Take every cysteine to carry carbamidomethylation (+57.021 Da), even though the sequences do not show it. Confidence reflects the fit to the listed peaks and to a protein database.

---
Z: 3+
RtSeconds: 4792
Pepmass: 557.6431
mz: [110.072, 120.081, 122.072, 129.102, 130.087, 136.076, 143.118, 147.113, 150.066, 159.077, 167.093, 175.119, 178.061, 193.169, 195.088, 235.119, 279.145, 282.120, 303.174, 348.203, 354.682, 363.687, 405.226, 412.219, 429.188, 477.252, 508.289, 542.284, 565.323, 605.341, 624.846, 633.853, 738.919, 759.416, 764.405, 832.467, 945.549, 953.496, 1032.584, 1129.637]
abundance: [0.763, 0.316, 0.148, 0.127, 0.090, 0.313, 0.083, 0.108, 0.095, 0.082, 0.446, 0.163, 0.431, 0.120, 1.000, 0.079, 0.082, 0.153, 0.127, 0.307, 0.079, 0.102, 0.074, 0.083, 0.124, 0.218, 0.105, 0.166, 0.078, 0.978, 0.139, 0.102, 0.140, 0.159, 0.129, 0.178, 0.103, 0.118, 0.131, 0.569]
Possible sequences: {"GHPLHPSLNIPYGIR": "firm, 99%"}
Modifications: none
Calculated mass: 1669.9053 Da
Precursor mass error: +1.3 ppm
Bond coverage: 10 of 14
What each peak is: b2 at 195.088 | y5 at 605.341 | imm(H) at 110.072 | y10 at 1129.637 | a2 at 167.093 | imm(Y) at 136.076 | int(HPL) at 348.203 | b9²⁺ at 477.252 | y7 at 832.467 | b5 at 542.284 | y1 at 175.119 | y13²⁺ at 738.919 | y11-H2O²⁺ at 624.846 | y9 at 1032.584 | y5²⁺ at 303.174 | b9 at 953.496 | y4 at 508.289 | y8 at 945.549 | y11²⁺ at 633.853 | b7²⁺ at 363.687 | int(PSLN) at 412.219 | b7-H2O²⁺ at 354.682 | int(HP) at 235.119 | y10²⁺ at 565.323 | b4 at 405.226

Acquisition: The sample analysed here came from Homo sapiens. Sample details: material: saliva; clinical group: healthy; fraction: 6. Which fragmentation method? HCD.